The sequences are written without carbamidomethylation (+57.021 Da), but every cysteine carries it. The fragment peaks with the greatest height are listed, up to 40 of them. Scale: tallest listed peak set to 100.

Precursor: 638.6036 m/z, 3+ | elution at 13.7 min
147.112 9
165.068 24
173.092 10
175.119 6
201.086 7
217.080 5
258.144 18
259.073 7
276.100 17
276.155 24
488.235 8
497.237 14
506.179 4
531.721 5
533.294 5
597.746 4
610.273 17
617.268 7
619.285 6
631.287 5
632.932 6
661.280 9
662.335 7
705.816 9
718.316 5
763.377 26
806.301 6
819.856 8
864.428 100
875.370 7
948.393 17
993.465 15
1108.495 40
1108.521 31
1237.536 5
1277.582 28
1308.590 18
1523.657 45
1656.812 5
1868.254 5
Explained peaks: [(147.112, "y1"), (276.155, "y2"), (533.294, "y4"), (662.335, "y5"), (763.377, "y6"), (864.428, "y7"), (993.465, "y8"), (497.237, "y8^2+"), (1108.495, "y9"), (1237.536, "y10"), (619.285, "y10^2+"), (1308.590, "y11"), (819.856, "y14^2+"), (276.100, "b2"), (806.301, "b7"), (258.144, "y2-18"), (488.235, "y8-18^2+"), (610.273, "y10-18^2+"), (875.370, "y15-17^2+"), (259.073, "b2-17"), (617.268, "prec-64^3+"), (632.932, "prec-17^3+"), (173.092, "int TA"), (201.086, "int AE"), (217.080, "int DT")]
What it could be:
- M[Oxidation]QNDTAEN[Deamidated]ETTEKEEK (99%)
PTMs: oxidation on M1 and deamidation on N8
Calculated monoisotopic mass: 1912.7844 Da
Error: +2.4 ppm
Cleavages seen: 11 of 15
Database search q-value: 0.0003
Organism: Homo sapiens
Precursor neutral mass: 1912.789 Da

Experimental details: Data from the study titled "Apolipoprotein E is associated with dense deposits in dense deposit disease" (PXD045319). Organism(s): Homo sapiens. The sample: material: laser-microdissected glomeruli (FFPE kidney biopsy); clinical group: dense deposit disease. Digest: trypsin.